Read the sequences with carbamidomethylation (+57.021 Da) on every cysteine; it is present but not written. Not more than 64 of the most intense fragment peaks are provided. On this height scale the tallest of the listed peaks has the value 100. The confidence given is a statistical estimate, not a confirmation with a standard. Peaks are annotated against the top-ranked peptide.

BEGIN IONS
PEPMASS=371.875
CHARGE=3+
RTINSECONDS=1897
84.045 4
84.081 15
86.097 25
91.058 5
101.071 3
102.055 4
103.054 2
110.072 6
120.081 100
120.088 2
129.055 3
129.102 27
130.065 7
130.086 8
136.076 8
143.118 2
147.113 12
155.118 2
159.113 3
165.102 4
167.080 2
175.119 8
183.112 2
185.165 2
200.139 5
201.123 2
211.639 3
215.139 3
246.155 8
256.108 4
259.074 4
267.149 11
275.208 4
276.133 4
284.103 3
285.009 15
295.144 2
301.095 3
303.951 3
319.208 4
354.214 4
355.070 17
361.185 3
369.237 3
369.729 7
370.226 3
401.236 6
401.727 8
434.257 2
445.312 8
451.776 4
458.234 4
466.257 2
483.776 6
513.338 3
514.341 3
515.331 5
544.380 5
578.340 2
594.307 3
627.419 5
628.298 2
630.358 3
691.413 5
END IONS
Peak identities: y1 +K (147.113), y2 +K (275.208), y4 +GL (445.312), y5 +V (544.380), y6 +M[Oxidation] (691.413), y8(2+) +FQ (483.776), b2 +FF (295.144), y1-H2O (129.102), y1-NH3 (130.086), y6-CH4SO (627.419), y7-NH3(2+) (401.727), y8-CH4SO(2+) (451.776), a2 (267.149), internal-FQ (276.133), Q-NH3 immonium (84.045), K-NH3 immonium (84.081), L/I immonium (86.097), Q immonium (101.071), F immonium (120.081)
First choice: FFQM[Oxidation]VGLKK
How sure: high
Calculated monoisotopic mass: 1112.6052 Da; Share of listed intensity explained: 57%; Bond coverage: 7 of 8; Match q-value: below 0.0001; Precursor neutral mass: 1112.603 Da; Order not shown by the fragments: G6-L7

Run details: Species: Mus musculus. The sample was digested using trypsin. Mass spectrometer Q Exactive HF, fragmentation HCD.